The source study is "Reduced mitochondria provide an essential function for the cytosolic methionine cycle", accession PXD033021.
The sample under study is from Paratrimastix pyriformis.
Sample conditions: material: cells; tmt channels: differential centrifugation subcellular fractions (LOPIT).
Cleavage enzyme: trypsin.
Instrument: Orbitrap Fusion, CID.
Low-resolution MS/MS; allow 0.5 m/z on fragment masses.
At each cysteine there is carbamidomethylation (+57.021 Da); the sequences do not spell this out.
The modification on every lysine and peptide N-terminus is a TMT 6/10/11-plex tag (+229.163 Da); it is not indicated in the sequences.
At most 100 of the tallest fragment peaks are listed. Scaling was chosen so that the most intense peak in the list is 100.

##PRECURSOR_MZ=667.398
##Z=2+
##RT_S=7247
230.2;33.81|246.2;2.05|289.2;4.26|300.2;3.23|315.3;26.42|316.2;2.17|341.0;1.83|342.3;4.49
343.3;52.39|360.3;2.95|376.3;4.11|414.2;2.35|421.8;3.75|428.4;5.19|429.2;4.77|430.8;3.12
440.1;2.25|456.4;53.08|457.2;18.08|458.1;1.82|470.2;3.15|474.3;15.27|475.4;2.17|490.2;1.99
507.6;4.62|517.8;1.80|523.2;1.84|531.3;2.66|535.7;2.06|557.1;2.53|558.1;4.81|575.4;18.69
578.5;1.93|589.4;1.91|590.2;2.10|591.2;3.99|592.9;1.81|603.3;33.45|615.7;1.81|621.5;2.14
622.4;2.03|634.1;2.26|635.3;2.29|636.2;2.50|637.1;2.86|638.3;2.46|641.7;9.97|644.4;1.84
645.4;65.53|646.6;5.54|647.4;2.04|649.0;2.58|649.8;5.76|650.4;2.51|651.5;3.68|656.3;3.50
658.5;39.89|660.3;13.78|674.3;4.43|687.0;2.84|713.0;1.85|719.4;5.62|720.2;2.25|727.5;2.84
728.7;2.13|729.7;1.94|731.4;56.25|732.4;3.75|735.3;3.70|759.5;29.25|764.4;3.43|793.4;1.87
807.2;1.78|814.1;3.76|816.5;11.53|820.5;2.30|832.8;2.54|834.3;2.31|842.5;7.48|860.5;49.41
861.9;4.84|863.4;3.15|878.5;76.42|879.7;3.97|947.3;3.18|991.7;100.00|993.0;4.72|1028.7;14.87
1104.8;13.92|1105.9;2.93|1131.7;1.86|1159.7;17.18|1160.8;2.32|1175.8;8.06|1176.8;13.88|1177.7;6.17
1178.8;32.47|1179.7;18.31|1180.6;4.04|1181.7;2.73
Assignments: y4 = 474.3, y6 +VT = 674.3, y7 +G = 731.4, y8 +F = 878.5, y9 +L = 991.7, b1 +I = 343.3, b2 +L = 456.4, b3 +F = 603.3, b4 +G = 660.3, b5 +V = 759.5, b6 +T = 860.5, b8 +PA = 1028.7, b9 +M = 1159.7, y2-NH3 = 289.2, y3-NH3 = 360.3, b6-H2O = 842.5, a1 = 315.3, a2 = 428.4, a3 or y5 = 575.4, prec-H2O++ = 658.5, y4 isotope = 475.4, y7 isotope = 732.4, b9 isotope = 1160.8
Best match: ILFGVTPAMR
Probability: 99%
Runners-up: -
PTMs: only the fixed ones
Calculated monoisotopic mass: 1332.7791 Da
Matched intensity: 60%
Backbone bonds with an ion: 8 of 9
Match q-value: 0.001
Peptide ends: one end was not made by the enzyme